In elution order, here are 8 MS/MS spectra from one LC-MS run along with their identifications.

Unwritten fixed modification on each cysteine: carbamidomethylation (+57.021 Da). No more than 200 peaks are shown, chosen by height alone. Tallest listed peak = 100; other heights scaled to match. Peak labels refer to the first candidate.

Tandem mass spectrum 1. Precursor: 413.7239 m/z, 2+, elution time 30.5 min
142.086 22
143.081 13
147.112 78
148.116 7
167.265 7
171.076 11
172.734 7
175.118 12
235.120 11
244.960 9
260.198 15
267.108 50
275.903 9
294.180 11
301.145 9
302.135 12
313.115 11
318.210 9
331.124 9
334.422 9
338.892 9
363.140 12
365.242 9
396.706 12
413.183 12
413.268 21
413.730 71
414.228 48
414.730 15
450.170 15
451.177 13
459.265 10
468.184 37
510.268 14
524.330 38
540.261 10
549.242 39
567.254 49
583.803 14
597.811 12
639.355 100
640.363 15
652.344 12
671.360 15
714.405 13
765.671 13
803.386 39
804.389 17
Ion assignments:
147.112,y1
260.198,y2
267.108,b2
468.184,b4
567.254,b5
363.140,b3-H2O
450.170,b4-H2O
549.242,b5-H2O
313.115,int ENS-H2O
331.124,int ENS
148.116,y1 M+1
Candidates:
1. HENSVLK (0.95)
Chemical formula: C35H59N11O12 | Calculated mass: 825.4345 Da

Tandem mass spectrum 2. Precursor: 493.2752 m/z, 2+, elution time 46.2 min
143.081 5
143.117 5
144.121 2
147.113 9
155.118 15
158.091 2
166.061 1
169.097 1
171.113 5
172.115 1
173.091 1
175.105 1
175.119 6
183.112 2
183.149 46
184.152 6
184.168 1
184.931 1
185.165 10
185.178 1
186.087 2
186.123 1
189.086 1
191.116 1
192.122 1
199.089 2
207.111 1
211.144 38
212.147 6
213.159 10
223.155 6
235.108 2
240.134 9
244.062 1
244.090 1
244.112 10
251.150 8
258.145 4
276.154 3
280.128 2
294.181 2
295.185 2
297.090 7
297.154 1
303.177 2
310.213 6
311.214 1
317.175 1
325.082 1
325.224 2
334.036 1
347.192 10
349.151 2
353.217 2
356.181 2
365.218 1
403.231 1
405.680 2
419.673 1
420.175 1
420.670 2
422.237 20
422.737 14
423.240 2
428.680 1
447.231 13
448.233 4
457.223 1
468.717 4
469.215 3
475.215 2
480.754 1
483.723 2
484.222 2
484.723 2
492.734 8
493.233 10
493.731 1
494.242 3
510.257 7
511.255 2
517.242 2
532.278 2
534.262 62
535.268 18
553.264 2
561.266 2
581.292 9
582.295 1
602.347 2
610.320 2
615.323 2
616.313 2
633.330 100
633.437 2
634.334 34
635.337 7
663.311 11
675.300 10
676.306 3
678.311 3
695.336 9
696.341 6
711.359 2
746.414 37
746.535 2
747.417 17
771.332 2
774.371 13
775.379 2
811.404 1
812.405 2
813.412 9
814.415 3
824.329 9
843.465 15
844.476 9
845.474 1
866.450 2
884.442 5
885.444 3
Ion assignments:
175.119,y1
447.231,y4
534.262,y5
633.330,y6
746.414,y7
843.465,y8
422.237,y8 2+
143.081,b2
240.134,b3
353.217,b4
158.091,y1-NH3
615.323,y6-H2O
325.224,a4
169.097,int AP
183.149,int PL-CO
185.165,int LV-CO
211.144,int PL
213.159,int LV
310.213,int PLV
184.152,int PL-CO M+1
212.147,int PL M+1
311.214,int PLV M+1
422.737,y8 2+ M+1
423.240,y8 2+ M+2
448.233,y4 M+1
535.268,y5 M+1
634.334,y6 M+1
635.337,y6 M+2
747.417,y7 M+1
844.476,y8 M+1
845.474,y8 M+2
Candidates:
1. AAPLVSGNTR (0.99)
Chemical formula: C41H72N14O14 | Calculated mass: 984.5352 Da

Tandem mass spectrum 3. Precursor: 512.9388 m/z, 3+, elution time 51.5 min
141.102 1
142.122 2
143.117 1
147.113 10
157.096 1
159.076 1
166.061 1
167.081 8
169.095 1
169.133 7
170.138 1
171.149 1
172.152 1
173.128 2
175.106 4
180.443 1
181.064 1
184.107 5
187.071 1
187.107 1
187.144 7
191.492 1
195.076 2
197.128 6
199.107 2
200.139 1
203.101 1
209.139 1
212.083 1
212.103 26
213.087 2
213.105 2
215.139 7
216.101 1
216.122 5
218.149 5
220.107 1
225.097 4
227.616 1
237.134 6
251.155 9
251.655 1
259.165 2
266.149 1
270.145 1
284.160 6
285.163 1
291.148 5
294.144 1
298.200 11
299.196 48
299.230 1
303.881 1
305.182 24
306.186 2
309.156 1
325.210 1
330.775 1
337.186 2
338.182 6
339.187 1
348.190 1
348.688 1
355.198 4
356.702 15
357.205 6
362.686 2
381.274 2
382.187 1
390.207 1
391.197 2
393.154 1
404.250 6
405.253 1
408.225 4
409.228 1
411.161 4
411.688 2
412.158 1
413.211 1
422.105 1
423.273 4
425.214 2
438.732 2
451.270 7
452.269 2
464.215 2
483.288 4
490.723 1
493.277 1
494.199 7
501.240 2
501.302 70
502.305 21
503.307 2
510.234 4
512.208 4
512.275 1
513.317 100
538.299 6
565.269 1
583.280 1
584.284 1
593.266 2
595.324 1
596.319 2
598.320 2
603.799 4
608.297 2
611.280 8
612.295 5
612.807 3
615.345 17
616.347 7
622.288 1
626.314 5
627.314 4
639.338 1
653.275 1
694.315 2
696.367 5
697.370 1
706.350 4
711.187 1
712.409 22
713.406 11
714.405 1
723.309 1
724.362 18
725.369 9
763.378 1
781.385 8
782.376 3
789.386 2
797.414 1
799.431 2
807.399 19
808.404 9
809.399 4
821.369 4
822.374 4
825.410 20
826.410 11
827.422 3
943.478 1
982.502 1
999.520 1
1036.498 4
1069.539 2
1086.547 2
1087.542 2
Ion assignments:
147.113,y1
218.149,y2
305.182,y3
404.250,y4
501.302,y5
251.155,y5 2+
615.345,y6
712.409,y7
356.702,y7 2+
999.520,y10
1086.547,y11
612.295,y12 2+
215.139,b2
451.270,b4
538.299,b5
595.324,b6
724.362,b7
362.686,b7 2+
825.410,b8
413.211,b8 2+
1036.498,b10
200.139,y2-H2O
483.288,y5-H2O
598.320,y6-NH3
348.190,y7-NH3 2+
603.799,y12-NH3 2+
197.128,b2-H2O
706.350,b7-H2O
807.399,b8-H2O
608.297,b12-NH3 2+
187.144,a2
423.273,a4
696.367,a7
797.414,a8
159.076,int SA
169.095,int VS-H2O
184.107,int PN-CO
187.071,int GE
187.107,int VS
199.107,int TP
209.139,int VH-CO
212.103,int PN
225.097,int HS
237.134,int VH
266.149,int PVS-H2O
284.160,int PVS
309.156,int PNP
338.182,int TVH
355.198,int PVSA
408.225,int PNPV
411.161,int HSGE
425.214,int TVHS
213.105,int PN M+1
251.655,y5 2+ M+1
285.163,int PVS M+1
306.186,y3 M+1
339.187,int TVH M+1
357.205,y7 2+ M+1
405.253,y4 M+1
409.228,int PNPV M+1
452.269,b4 M+1
502.305,y5 M+1
503.307,y5 M+2
616.347,y6 M+1
697.370,a7 M+1
713.406,y7 M+1
714.405,y7 M+2
725.369,b7 M+1
808.404,b8-H2O M+1
826.410,b8 M+1
1087.542,y11 M+1
Candidates:
1. ITVHSGETPNPVSAK (0.99)
Chemical formula: C66H109N19O23 | Calculated mass: 1535.7944 Da

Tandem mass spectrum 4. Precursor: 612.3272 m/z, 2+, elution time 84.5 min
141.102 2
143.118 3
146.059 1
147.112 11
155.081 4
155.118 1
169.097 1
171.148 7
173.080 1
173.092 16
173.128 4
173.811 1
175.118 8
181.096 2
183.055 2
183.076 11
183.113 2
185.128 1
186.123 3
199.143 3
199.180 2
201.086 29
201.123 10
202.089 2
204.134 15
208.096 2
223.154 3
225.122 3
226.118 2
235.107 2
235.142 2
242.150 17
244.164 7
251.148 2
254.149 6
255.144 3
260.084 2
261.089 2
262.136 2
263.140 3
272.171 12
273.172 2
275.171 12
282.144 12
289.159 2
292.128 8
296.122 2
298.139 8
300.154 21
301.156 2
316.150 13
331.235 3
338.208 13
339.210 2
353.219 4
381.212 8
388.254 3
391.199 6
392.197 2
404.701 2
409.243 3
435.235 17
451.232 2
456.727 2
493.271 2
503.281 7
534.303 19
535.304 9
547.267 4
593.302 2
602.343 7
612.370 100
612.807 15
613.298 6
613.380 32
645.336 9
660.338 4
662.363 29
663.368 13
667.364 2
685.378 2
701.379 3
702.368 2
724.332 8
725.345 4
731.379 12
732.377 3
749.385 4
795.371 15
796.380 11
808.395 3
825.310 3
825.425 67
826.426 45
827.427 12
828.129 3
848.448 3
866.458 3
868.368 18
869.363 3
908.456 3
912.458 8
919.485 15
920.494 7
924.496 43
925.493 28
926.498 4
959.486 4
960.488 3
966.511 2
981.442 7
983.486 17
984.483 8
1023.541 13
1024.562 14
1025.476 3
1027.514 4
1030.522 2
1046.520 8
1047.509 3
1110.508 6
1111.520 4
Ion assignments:
175.118,y1
272.171,y2
435.235,y3
534.303,y4
662.363,y5
825.425,y6
924.496,y7
201.086,b2
300.154,b3
255.144,y2-NH3
645.336,y5-NH3
808.395,y6-NH3
404.701,y6-NH3 2+
183.076,b2-H2O
282.144,b3-H2O
381.212,b4-H2O
173.092,a2
171.148,int VV-CO
199.143,int VV
235.142,int VY-CO
263.140,int VY
292.128,int YQ
391.199,int VYQ
202.089,b2 M+1
273.172,y2 M+1
301.156,b3 M+1
535.304,y4 M+1
663.368,y5 M+1
826.426,y6 M+1
827.427,y6 M+2
925.493,y7 M+1
926.498,y7 M+2
Candidates:
1. EAVVYQVYPR (0.99)
Chemical formula: C57H86N14O16 | Calculated mass: 1222.6346 Da

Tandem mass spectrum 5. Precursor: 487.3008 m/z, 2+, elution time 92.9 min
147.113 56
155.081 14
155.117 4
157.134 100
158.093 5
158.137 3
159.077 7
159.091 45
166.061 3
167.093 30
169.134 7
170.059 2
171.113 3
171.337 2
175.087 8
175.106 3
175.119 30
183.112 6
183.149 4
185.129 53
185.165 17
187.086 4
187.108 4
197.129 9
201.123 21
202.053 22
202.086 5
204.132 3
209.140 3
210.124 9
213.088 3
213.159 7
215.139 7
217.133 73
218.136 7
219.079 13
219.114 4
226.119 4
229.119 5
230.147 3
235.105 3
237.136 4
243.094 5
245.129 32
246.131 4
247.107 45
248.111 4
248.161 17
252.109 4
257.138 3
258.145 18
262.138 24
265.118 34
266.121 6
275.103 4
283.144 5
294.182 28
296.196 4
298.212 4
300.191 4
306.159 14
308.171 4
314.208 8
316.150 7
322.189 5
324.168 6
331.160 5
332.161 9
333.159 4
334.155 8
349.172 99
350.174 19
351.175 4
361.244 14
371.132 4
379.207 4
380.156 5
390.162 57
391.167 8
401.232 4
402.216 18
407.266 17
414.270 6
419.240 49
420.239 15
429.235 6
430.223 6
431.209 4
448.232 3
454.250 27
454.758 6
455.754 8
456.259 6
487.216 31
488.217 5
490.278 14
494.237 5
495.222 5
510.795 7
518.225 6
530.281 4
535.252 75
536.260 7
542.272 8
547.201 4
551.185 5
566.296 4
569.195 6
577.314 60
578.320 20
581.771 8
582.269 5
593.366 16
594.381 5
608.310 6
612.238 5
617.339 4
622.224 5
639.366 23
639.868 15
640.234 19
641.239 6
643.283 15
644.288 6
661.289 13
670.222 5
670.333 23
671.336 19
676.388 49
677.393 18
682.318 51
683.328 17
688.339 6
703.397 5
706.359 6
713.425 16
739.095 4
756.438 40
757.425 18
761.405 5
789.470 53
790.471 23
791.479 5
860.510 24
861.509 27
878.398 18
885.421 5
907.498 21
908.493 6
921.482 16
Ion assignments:
147.113,y1
248.161,y2
361.244,y3
577.314,y5
676.388,y6
789.470,y7
860.510,y8
185.129,b2
298.212,b3
230.147,y2-H2O
157.134,a2
296.196,int IVT-H2O
314.208,int IVT
316.150,int VTD
429.235,int IVTD
158.137,a2 M+1
578.320,y5 M+1
677.393,y6 M+1
790.471,y7 M+1
791.479,y7 M+2
861.509,y8 M+1
Candidates:
1. IAIVTDLTK (0.99)
Chemical formula: C44H80N10O14 | Calculated mass: 972.5855 Da

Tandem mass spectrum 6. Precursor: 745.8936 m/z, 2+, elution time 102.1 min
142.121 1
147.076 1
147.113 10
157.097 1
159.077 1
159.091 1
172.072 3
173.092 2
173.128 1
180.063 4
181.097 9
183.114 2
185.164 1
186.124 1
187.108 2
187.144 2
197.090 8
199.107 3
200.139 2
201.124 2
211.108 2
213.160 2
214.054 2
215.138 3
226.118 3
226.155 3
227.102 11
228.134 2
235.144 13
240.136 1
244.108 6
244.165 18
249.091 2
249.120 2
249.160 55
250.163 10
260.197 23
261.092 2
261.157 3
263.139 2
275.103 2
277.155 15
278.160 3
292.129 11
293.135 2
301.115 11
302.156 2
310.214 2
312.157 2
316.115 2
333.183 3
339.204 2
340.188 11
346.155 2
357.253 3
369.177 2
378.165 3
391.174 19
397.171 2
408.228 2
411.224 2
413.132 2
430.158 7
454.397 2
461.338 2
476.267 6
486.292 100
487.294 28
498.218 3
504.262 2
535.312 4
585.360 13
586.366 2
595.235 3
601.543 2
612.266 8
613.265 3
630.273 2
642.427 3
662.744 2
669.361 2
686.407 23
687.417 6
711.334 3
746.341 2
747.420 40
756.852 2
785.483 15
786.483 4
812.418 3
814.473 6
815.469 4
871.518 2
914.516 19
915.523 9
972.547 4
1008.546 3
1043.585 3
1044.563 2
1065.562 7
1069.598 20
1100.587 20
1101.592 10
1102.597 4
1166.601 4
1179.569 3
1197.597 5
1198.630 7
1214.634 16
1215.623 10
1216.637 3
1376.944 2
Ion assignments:
147.113,y1
260.197,y2
486.292,y4
585.360,y5
686.407,y6
785.483,y7
914.516,y8
1100.587,y10
1214.634,y11
277.155,b2
1197.597,y11-NH3
249.160,a2
172.072,int NG
173.128,int VT-CO
183.114,int VT-H2O
199.107,int PE-CO
200.139,int LN-CO
201.124,int VT
227.102,int PE
228.134,int LN
301.115,int NGE
316.115,int GEE
340.188,int PEL
430.158,int NGEE
250.163,a2 M+1
278.160,b2 M+1
487.294,y4 M+1
586.366,y5 M+1
687.417,y6 M+1
786.483,y7 M+1
915.523,y8 M+1
1101.592,y10 M+1
1102.597,y10 M+2
Candidates:
1. YLNGEEVTVPELK (0.99)
Chemical formula: C67H107N15O23 | Calculated mass: 1489.7664 Da

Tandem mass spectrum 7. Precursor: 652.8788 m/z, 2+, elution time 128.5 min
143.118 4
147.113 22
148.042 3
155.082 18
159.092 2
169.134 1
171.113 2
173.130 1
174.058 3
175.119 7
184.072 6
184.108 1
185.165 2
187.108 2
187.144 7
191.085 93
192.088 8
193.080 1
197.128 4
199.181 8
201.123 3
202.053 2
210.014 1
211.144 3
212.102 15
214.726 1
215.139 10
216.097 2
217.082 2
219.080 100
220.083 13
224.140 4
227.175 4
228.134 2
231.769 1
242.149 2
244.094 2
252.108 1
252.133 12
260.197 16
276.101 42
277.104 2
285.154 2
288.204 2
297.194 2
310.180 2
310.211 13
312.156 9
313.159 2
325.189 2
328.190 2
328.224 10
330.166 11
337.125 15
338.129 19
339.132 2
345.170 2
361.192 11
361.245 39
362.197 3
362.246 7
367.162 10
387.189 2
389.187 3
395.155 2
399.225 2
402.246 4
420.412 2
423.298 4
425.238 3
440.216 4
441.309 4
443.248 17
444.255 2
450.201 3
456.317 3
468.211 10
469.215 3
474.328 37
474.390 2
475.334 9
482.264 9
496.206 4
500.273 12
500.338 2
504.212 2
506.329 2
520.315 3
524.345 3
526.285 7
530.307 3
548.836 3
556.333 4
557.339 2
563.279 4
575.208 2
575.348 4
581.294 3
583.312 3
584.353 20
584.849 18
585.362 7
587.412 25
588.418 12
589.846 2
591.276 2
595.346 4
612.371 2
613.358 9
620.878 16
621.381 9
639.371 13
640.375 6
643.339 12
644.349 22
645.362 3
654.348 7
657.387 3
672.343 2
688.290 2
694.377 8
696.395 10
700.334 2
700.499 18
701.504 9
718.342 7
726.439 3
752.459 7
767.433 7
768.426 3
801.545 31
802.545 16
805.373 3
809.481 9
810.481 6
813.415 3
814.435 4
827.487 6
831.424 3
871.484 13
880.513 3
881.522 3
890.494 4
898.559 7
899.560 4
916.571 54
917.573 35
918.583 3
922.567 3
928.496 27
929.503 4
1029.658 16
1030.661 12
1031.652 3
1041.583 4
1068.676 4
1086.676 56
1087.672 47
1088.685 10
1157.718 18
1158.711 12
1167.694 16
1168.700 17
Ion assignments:
147.113,y1
260.197,y2
361.245,y3
474.328,y4
587.412,y5
700.499,y6
801.545,y7
916.571,y8
1029.658,y9
1086.676,y10
1157.718,y11
219.080,b2
276.101,b3
389.187,b4
504.212,b5
718.342,b7
831.424,b8
456.317,y4-H2O
898.559,y8-H2O
506.329,y9-H2O 2+
1068.676,y10-H2O
155.082,b2-CH4SO
212.102,b3-CH4SO
325.189,b4-CH4SO
440.216,b5-CH4SO
654.348,b7-CH4SO
700.334,b7-H2O
767.433,b8-CH4SO
813.415,b8-H2O
880.513,b9-CH4SO
191.085,a2
361.192,a4
620.878,parent-CH4SO 2+
143.118,int GL-CO
171.113,int GL
187.144,int TL-CO
197.128,int TL-H2O
199.181,int LL-CO
215.139,int TL
217.082,int DT
227.175,int LL
242.149,int AGL
310.211,int TLL-H2O
312.156,int LDT-H2O
328.224,int TLL
330.166,int LDT
387.189,int GLDT
441.309,int TLLL
443.248,int LDTL
192.088,a2 M+1
220.083,b2 M+1
277.104,b3 M+1
313.159,int LDT-H2O M+1
362.197,a4 M+1
362.246,y3 M+1
444.255,int LDTL M+1
475.334,y4 M+1
588.418,y5 M+1
621.381,parent-CH4SO 2+ M+1
701.504,y6 M+1
802.545,y7 M+1
881.522,b9-CH4SO M+1
899.560,y8-H2O M+1
917.573,y8 M+1
918.583,y8 M+2
1030.661,y9 M+1
1087.672,y10 M+1
1158.711,y11 M+1
Candidates:
1. M[Oxidation]AGLDTLLLTIK (0.99)
Chemical formula: C58H105N13O18S | Calculated mass: 1303.7421 Da

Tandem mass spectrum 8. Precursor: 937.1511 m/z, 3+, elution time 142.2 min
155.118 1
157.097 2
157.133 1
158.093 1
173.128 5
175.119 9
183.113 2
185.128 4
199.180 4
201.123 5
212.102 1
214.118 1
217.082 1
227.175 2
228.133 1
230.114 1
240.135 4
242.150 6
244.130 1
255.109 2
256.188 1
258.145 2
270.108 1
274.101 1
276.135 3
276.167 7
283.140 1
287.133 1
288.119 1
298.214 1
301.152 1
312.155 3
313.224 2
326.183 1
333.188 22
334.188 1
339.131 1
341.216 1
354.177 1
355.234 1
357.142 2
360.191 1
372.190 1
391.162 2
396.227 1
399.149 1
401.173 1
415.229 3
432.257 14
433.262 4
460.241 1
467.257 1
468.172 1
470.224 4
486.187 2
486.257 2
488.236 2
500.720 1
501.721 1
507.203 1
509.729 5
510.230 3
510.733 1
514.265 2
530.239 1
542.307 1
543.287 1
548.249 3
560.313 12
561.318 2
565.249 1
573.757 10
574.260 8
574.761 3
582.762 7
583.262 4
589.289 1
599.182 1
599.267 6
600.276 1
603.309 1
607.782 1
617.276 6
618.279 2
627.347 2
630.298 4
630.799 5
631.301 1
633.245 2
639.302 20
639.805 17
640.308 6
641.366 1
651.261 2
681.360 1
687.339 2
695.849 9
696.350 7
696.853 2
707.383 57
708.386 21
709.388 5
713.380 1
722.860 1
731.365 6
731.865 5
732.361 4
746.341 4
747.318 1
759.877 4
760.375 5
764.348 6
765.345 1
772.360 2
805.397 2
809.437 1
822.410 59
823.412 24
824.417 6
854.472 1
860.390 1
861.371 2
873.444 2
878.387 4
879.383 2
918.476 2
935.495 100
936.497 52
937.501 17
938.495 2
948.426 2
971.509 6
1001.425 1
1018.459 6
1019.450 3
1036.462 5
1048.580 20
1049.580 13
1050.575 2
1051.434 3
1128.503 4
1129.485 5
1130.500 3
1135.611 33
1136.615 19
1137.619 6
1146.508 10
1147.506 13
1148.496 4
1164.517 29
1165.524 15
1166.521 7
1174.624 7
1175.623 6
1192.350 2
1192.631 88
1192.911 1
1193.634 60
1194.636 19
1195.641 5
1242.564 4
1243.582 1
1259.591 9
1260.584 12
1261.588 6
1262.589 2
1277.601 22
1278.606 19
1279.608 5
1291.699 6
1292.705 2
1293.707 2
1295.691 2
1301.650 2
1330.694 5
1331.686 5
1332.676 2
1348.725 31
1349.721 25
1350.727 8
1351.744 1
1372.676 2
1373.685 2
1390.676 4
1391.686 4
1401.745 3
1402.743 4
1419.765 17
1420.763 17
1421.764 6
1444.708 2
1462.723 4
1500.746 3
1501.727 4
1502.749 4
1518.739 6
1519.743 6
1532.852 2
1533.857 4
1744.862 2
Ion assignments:
175.119,y1
276.167,y2
333.188,y3
432.257,y4
560.313,y5
707.383,y6
822.410,y7
935.495,y8
1048.580,y9
1135.611,y10
1192.631,y11
1291.699,y12
1348.725,y13
1419.765,y14
1532.852,y15
201.123,b2
488.236,b5
617.276,b6
764.348,b7
878.387,b8
1036.462,b10
1164.517,b11
1277.601,b12
1390.676,b13
1518.739,b15
158.093,y1-NH3
415.229,y4-NH3
542.307,y5-H2O
543.287,y5-NH3
918.476,y8-NH3
1174.624,y11-H2O
1330.694,y13-H2O
1331.686,y13-NH3
1401.745,y14-H2O
1402.743,y14-NH3
183.113,b2-H2O
312.155,b3-H2O
470.224,b5-H2O
599.267,b6-H2O
746.341,b7-H2O
860.390,b8-H2O
861.371,b8-NH3
1018.459,b10-H2O
1146.508,b11-H2O
1259.591,b12-H2O
1260.584,b12-NH3
1372.676,b13-H2O
1444.708,b14-NH3
1500.746,b15-H2O
1501.727,b15-NH3
173.128,a2
460.241,a5
157.097,int GV
157.133,int LA-CO
185.128,int LA
199.180,int LL-CO
212.102,int TQ-H2O
214.118,int GVG
217.082,int SE
227.175,int LL
228.133,int QV
230.114,int TQ
240.135,int GSI-H2O
242.150,int QL
244.130,int VGS
258.145,int GSI
270.108,int EGT-H2O
274.101,int SEG
276.135,int FQ
287.133,int GTQ
288.119,int EGT
298.214,int LLA
301.152,int GVGS
341.216,int LAGV
355.234,int QLL
391.162,int EFN
334.188,y3 M+1
433.262,y4 M+1
561.318,y5 M+1
618.279,b6 M+1
708.386,y6 M+1
709.388,y6 M+2
765.345,b7 M+1
823.412,y7 M+1
824.417,y7 M+2
879.383,b8 M+1
936.497,y8 M+1
937.501,y8 M+2
1049.580,y9 M+1
1050.575,y9 M+2
1136.615,y10 M+1
1137.619,y10 M+2
1147.506,b11-H2O M+1
1165.524,b11 M+1
1166.521,b11 M+2
1175.623,y11-H2O M+1
1193.634,y11 M+1
1194.636,y11 M+2
1195.641,y11 M+3
1261.588,b12-NH3 M+1
1262.589,b12-NH3 M+2
1278.606,b12 M+1
1279.608,b12 M+2
1292.705,y12 M+1
1293.707,y12 M+2
1349.721,y13 M+1
1350.727,y13 M+2
1373.685,b13-H2O M+1
1391.686,b13 M+1
1420.763,y14 M+1
1421.764,y14 M+2
1519.743,b15 M+1
1533.857,y15 M+1
Candidates:
1. ISEGTEFNGTQLLAGVGSILDFQVGTR (0.99)
Chemical formula: C123H197N33O42 | Calculated mass: 2808.4294 Da

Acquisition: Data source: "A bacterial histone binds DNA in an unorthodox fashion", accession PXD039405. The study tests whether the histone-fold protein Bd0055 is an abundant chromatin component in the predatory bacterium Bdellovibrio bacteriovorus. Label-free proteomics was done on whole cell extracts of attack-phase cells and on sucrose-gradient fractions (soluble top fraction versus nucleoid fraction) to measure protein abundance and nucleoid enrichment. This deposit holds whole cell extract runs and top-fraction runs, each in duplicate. Sample details: organism: Bdellovibrio bacteriovorus; material: cells; extract: whole cell extract; method: Q Exactive, HCD, 120 min gradient. The proteins underwent trypsin digestion. Fragmentation mode: HCD.